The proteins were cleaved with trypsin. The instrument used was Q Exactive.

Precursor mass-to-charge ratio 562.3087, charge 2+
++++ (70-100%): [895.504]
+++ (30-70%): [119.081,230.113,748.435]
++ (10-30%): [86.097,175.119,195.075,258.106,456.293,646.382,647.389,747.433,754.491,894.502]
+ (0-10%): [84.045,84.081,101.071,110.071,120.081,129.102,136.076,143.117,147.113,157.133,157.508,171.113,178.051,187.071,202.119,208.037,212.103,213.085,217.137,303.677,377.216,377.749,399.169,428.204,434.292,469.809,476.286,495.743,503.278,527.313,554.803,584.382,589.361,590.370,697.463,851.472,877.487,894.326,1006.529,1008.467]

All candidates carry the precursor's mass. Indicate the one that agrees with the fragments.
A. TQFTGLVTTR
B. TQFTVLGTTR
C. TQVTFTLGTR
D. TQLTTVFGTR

Best fit: A

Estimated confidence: 0.99
Annotation:
230.113 → b2
894.502 → y8
86.097 → Imm-L/I
747.433 → y7
646.382 → y6
175.119 → y1
476.286 → y4
120.081 → Imm-F
877.487 → y8-NH3
212.103 → b2-H2O
84.045 → Imm-Q-NH3
101.071 → Imm-Q
503.278 → y9-NH3²⁺
377.216 → y3
202.119 → a2
589.361 → y5
213.085 → b2-NH3